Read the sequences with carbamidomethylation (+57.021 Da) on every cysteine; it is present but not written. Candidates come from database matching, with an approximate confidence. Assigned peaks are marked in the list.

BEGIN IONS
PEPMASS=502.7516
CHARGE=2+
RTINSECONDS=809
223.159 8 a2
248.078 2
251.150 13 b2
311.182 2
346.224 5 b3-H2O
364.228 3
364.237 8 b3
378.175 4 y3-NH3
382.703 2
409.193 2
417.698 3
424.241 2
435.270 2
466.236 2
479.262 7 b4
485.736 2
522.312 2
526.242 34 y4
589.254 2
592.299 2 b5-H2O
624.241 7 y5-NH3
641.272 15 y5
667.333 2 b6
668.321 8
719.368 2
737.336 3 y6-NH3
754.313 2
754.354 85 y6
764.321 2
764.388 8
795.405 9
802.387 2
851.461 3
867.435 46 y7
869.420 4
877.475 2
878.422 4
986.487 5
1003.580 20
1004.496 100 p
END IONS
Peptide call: HLLDMGYR
Match confidence: 99%
Mods: none; Molecular formula: C44H69N13O12S; Calculated mass: 1003.4909 Da; Matched intensity: 78%; Bonds covered: 5 of 7; Precursor neutral mass: 1003.489 Da

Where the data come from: The sample under study is from Akkermansia muciniphila ATCC BAA-835. Protein digestion was performed with trypsin. Acquisition instrument: timsTOF Pro.